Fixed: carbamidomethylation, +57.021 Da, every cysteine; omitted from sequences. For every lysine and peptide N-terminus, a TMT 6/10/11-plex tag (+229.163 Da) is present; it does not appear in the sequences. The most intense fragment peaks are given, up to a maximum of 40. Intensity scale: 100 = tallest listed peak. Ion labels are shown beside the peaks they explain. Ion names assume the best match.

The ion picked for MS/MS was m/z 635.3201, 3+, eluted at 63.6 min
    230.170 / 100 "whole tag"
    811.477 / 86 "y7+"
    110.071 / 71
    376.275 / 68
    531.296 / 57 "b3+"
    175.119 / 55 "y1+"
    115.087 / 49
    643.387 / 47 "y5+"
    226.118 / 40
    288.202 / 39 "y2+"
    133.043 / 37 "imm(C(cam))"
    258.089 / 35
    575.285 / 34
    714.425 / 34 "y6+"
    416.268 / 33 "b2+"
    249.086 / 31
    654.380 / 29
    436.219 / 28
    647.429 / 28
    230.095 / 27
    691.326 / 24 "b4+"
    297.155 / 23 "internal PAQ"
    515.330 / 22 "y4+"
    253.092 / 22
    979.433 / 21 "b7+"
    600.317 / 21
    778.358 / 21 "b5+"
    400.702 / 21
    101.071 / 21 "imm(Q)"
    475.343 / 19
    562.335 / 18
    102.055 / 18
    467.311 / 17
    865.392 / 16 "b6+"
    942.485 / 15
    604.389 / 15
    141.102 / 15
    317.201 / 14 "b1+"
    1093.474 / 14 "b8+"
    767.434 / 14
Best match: SVDCSSNNPAQVQLR
Posterior probability: 99%
Other candidates: none found
Mods: only the fixed ones | Matched intensity: 51% | Backbone bonds with an ion: 13 of 14 | Protein match: Clusterin (CLU, P25473) | Protein positions: 306-320 | Peptide ends: one end was not made by the enzyme

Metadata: Sample species: Canis lupus familiaris. CSF proteins (35 µg) reduced, alkylated, acetone-precipitated, trypsin-digested, TMT sixplex labelled with pooled internal standard; nanoLC on 50 cm PepMap C18, 120 min gradient, Q Exactive Plus positive mode DDA Top8 with HCD. The sample: material: cerebrospinal fluid. Digestion protease: trypsin. The measurements were made on Q Exactive Plus.